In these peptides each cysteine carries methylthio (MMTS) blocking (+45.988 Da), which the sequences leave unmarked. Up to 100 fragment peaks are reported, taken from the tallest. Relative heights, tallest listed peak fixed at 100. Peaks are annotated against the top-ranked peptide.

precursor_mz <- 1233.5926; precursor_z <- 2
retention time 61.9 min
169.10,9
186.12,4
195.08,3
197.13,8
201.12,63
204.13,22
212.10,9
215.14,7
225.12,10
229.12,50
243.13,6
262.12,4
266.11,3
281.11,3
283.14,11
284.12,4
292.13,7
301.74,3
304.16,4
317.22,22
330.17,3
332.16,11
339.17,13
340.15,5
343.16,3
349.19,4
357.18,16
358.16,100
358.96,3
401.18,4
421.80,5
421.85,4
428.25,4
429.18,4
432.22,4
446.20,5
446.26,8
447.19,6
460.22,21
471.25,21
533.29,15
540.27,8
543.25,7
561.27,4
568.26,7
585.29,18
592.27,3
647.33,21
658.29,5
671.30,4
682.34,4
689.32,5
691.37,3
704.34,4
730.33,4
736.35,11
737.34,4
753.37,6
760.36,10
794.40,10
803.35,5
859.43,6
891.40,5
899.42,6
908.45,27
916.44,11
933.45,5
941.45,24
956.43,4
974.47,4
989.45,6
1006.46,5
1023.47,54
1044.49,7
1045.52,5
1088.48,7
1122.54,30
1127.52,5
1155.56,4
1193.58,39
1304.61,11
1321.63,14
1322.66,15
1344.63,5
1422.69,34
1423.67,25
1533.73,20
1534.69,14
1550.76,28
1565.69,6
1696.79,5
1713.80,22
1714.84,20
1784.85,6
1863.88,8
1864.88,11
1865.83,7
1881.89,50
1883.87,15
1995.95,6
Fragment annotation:
ion	m/z
y2 +GK	204.13
y3 +L	317.22
y4 +E	446.26
y5 +S	533.29
y6 +N	647.33
y7 +F	794.40
y8 +N	908.45
y9 +D	1023.47
y10 +V	1122.54
y11 +A	1193.58
y12 +Q	1321.63
y13 +T	1422.69
y14 +Q	1550.76
y15 +Y	1713.80
y16 +A	1784.85
y17 +P	1881.89
y17(2+)	941.45
y18 +N	1995.95
b2 +DI	229.12
b3 +E	358.16
b4 +L	471.25
b5 +N	585.29
b6 +P	682.34
b7 +A	753.37
b8 +Y	916.44
b9 +Q	1044.49
b12 +TQA	1344.63
y2-H2O	186.12
y4-H2O	428.25
y9-NH3	1006.46
y12-NH3	1304.61
y14-NH3	1533.73
y15-NH3	1696.79
y17-H2O	1863.88
y17-NH3	1864.88
b3-H2O	340.15
b5-NH3	568.26
b7-NH3	736.35
b8-NH3	899.42
a2	201.12
a3	330.17
int. PA	169.10
int. NP	212.10
int. IE-CO	215.14
int. IE-H2O	225.12
int. IE	243.13
int. NF	262.12
int. NPA	283.14
int. YQ	292.13
int. PAY	332.16
int. ELN-H2O	339.17
int. ELN	357.18
int. NPAY	446.20
int. PAYQ	460.22
int. PAYQT	561.27
Sequence: DIELNPAYQTQAVDNFNSELGK
Confidence in the match: 99%
Also possible: none
Modified residues: none; Theoretical neutral mass: 2465.1710 Da; Precursor error: -0.2 ppm; Explained intensity: 77%; Backbone bonds with an ion: 19 of 21; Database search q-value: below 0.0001; Protein: Serine protease inhibitor 3/4 isoform X1 (LOC103518206, A0A3Q0JCE8); Order taken from the database: D1-I2, G21-K22

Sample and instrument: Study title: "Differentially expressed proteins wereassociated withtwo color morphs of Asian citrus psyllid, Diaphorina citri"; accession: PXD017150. Source species: Diaphorina citri. Protease for the digest: trypsin. Instrument of acquisition: Q Exactive.